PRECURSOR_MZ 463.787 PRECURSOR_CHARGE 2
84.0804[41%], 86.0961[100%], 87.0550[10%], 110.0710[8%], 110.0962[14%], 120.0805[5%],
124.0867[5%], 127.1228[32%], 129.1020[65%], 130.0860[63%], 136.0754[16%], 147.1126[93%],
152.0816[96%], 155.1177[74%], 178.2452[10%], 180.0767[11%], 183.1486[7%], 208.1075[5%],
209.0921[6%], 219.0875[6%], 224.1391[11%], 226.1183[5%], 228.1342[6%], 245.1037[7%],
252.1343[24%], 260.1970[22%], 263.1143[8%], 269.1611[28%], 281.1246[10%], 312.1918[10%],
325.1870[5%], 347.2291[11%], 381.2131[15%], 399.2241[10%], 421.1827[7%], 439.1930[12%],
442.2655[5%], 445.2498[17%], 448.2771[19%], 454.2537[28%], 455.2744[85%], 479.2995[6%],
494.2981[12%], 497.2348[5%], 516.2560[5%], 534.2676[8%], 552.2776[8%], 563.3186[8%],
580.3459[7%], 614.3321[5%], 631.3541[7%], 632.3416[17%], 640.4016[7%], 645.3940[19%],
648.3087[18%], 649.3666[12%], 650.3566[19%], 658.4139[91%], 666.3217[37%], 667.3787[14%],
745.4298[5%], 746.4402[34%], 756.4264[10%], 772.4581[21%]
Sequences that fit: {"[Delta:H(2)C(2)]-KNPITSIK": "highly likely"}
Modifications: an acetaldehyde adduct on the N-terminus
Theoretical neutral mass: 925.5597 Da
Bonds covered: 6 of 7
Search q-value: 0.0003
Precursor neutral mass: 925.559 Da
Residues the ladder does not order: P3-I4
What each peak is: 84.0804 is imm K-NH3, 86.0961 is imm L/I, 87.0550 is imm N, 127.1228 is a1, 129.1020 is y1-H2O, 130.0860 is y1-NH3, 147.1126 is y1, 155.1177 is b1, 252.1343 is b2-NH3, 260.1970 is y2, 269.1611 is b2, 312.1918 is int(PIT), 325.1870 is b6-H2O^2, 347.2291 is y3, 399.2241 is int(PITS), 448.2771 is y4, 455.2744 is p-NH3^2, 479.2995 is b4, 563.3186 is b5-NH3, 580.3459 is b5, 640.4016 is y6-H2O, 649.3666 is b6-H2O, 650.3566 is b6-NH3, 658.4139 is y6, 667.3787 is b6, 772.4581 is y7

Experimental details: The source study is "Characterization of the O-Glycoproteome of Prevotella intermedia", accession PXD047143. Sample origin: Prevotella intermedia ATCC 25611 = DSM 20706. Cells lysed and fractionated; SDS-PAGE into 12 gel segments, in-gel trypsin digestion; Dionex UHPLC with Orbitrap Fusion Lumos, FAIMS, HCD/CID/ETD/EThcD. Sample conditions: strain: ATCC 25611. Enzymatic digestion was performed using trypsin. Spectra from Orbitrap Fusion Lumos.